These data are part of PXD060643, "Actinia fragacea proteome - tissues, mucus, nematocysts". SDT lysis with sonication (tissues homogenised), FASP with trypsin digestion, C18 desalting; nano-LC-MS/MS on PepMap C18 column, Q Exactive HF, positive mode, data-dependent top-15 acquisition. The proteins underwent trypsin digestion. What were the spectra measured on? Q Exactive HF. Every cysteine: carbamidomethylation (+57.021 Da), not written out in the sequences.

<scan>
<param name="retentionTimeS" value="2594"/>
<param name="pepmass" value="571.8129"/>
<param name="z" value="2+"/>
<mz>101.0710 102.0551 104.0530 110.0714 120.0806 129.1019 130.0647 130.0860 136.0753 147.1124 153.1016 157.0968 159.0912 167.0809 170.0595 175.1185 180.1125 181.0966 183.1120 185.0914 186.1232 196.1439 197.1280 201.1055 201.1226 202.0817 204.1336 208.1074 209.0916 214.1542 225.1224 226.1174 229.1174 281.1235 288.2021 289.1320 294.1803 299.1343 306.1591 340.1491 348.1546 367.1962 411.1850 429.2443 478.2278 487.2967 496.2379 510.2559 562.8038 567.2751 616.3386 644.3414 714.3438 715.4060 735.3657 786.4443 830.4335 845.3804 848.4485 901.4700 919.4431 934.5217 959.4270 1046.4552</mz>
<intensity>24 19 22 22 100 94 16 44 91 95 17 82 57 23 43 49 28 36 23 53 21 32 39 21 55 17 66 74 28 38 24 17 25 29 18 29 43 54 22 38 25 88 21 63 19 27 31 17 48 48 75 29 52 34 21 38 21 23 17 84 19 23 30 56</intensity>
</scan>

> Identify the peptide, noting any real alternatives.
1) QLDAVEQALR | 99%

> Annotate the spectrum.
y8 901.4700, y5 616.3386, y1 175.1185, prec-H2O(2+) 562.8038, b3-NH3 340.1491, a2 214.1542, y7 786.4443, y6 715.4060, y4 487.2967, b2-NH3 225.1224, a1 101.0710, b4-NH3 411.1850, imm E 102.0551, y2 288.2021, b5-NH3 510.2559

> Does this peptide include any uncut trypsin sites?
Missed sites: 0.

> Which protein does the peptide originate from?
Uncharacterized protein LOC116300220 (LOC116300220, A0A6P8IA06, Actinia tenebrosa), residues 684 to 693.

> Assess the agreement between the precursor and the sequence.
The theoretical value, m/z 571.8118, yields a relative error of +1.8 ppm.